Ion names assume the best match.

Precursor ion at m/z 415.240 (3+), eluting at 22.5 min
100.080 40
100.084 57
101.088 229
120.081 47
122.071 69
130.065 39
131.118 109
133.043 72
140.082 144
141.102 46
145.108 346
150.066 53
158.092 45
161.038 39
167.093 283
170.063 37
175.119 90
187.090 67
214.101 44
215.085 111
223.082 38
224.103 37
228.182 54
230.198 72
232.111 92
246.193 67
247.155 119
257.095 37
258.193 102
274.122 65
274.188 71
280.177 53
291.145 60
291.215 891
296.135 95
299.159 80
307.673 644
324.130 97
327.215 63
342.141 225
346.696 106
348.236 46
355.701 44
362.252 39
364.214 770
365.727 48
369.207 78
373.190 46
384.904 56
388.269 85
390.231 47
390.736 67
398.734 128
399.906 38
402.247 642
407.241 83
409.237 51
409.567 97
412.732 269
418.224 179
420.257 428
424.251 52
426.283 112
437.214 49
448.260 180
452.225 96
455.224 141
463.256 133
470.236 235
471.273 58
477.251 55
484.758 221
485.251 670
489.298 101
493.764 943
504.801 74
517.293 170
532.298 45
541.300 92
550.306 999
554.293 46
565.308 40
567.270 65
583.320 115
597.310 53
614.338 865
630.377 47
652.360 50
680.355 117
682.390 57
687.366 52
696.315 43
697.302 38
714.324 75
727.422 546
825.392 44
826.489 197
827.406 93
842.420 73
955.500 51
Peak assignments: 291.215 y1, 420.257 y2, 614.338 y3, 307.673 y3(2+), 727.422 y4, 364.214 y4(2+), 826.489 y5, 493.764 y6(2+), 258.193 b1, 418.224 b2, 517.293 b3, 630.377 b4, 412.732 b5(2+), 477.251 b6(2+), 274.188 y1-NH3, 402.247 y2-H2O, 597.310 y3-NH3, 299.159 y3-NH3(2+), 355.701 y4-NH3(2+), 484.758 y6-H2O(2+), 485.251 y6-NH3(2+), 230.198 a1, 390.231 a2, 489.298 a3, 409.237 precursor-H2O(3+), 409.567 precursor-NH3(3+), 296.135 int(H(+57.02)E-CO), 324.130 int(H(+57.02)E), 373.190 int(C(+57.02)VL), 407.241 int(VLH(+57.02)), 437.214 int(LH(+57.02)E), 567.270 int(C(+57.02)VLH(+57.02)), 133.043 C(cam) immonium, 145.108 tag ion
Potential peptides:
- (+144.10)-LC(+57.02)VLH(+57.02)EK(+144.10) | 0.90
Explained intensity: 59%
Cleavages seen: 6 of 6
Order not shown by the fragments: none

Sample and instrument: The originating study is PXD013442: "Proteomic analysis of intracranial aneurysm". The sample was obtained from Homo sapiens. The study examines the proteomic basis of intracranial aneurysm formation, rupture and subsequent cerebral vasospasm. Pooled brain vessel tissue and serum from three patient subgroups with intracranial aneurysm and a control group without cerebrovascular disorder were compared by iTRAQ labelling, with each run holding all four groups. Recorded for this sample: material: brain vessel tissue; groups in itraq mix: control and three intracranial aneurysm subgroups (pooled). Proteins were cut into peptides with trypsin. Setup: LTQ Orbitrap, HCD.